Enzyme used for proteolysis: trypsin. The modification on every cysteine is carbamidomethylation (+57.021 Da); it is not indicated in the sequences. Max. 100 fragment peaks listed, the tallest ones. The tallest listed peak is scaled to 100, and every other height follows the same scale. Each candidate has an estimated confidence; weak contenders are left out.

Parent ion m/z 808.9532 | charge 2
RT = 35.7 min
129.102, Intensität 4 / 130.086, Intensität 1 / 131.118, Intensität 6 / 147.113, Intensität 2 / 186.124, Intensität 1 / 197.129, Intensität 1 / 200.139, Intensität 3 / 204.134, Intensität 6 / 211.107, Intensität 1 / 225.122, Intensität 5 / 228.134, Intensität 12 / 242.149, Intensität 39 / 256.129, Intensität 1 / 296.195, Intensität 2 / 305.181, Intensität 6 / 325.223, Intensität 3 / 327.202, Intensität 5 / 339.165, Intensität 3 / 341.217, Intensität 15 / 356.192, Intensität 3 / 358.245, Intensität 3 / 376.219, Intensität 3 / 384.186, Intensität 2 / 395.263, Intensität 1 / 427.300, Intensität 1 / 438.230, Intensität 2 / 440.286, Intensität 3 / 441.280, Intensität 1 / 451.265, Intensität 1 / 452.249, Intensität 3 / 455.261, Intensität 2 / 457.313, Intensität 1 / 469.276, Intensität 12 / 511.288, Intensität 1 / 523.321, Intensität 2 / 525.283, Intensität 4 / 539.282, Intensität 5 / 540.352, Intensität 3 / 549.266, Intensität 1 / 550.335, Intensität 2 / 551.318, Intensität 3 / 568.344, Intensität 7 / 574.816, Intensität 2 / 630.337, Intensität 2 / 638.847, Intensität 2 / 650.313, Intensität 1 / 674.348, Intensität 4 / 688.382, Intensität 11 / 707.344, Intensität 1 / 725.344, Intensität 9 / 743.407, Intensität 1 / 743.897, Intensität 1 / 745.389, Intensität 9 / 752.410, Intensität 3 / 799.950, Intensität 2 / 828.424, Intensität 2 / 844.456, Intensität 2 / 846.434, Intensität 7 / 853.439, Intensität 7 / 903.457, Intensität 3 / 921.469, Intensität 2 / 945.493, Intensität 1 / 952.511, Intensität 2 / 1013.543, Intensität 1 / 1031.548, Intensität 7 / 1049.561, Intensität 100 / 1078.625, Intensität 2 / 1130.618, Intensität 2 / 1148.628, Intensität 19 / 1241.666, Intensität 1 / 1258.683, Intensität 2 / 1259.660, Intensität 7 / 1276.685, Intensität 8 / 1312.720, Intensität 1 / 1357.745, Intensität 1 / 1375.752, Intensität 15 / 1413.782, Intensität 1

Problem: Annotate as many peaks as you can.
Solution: 147.113 y1 +K, 204.134 y2 +G, 305.181 y3 +T, 376.219 y4 +A, 539.282 y5 +Y, 725.344 y7 +GE, 853.439 y8 +K, 952.511 y9 +V, 1049.561 y10 +P, 525.283 y10(2+), 1148.628 y11 +V, 574.816 y11(2+), 1276.685 y12 +Q, 638.847 y12(2+), 1375.752 y13 +V, 688.382 y13(2+), 752.410 y14(2+) +Q, 242.149 b2 +LQ, 341.217 b3 +V, 469.276 b4 +Q, 568.344 b5 +V, 1078.625 b10, 1312.720 b12 +YA, 1413.782 b13 +T, 129.102 y1-H2O, 130.086 y1-NH3, 186.124 y2-H2O, 650.313 y6-H2O, 1031.548 y10-H2O, 1130.618 y11-H2O, 1258.683 y12-H2O, 1259.660 y12-NH3, 630.337 y12-NH3(2+), 1357.745 y13-H2O, 743.407 y14-H2O(2+), 743.897 y14-NH3(2+), 225.122 b2-NH3, 451.265 b4-H2O, 452.249 b4-NH3, 550.335 b5-H2O, 551.318 b5-NH3, 441.280 a4, 540.352 a5, 799.950 precursor-H2O(2+), 197.129 int. VP, 200.139 int. QV-CO, 228.134 int. QV, 296.195 int. VPV, 325.223 int. PVK, 327.202 int. VQV, 356.192 int. QVQ, 455.261 int. QVQV, 511.288 int. PVKGE, 674.348 int. PVKGEY

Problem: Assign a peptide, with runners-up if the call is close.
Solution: {"LQVQVPVKGEYATGK": "very strong, 99%"}